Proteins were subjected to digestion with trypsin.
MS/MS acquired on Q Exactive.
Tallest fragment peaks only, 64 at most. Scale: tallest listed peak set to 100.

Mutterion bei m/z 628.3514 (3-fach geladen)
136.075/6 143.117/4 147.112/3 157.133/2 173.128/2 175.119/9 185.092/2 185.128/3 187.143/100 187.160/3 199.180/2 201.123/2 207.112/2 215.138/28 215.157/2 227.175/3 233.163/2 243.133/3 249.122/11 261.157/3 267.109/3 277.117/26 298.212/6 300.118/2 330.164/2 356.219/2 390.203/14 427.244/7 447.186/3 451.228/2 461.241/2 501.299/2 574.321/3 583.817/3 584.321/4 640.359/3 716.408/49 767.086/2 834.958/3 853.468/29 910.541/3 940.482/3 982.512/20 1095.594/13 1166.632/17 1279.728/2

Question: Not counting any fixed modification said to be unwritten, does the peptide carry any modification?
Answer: No, none.

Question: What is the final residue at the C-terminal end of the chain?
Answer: Arginine [R].

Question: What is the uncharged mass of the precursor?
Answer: In daltons, 1882.032, from (m/z − 1.00728) × 3.

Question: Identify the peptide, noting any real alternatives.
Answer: TLFELLALEHPSIMIR, 0.99

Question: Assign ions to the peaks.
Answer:
157.133,internal-LA-CO
173.128,internal-SI-CO
175.119,y1
185.092,internal-PS
185.128,internal-LA
187.143,a2
199.180,internal-LL-CO
201.123,internal-SI
215.138,b2
227.175,internal-LL
233.163,internal-LF-CO
243.133,internal-EL
249.122,internal-FE-CO
261.157,internal-LF
267.109,internal-EH
277.117,internal-FE
298.212,internal-LLA
356.219,internal-ELL
390.203,internal-LFE
427.244,y7++
451.228,internal-ALEH
583.817,y10++
584.321,b10++
640.359,y11++
716.408,y6
834.958,y14++
853.468,y7
982.512,y8
1095.594,y9
1166.632,y10
1279.728,y11

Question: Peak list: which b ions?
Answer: b2 and b10.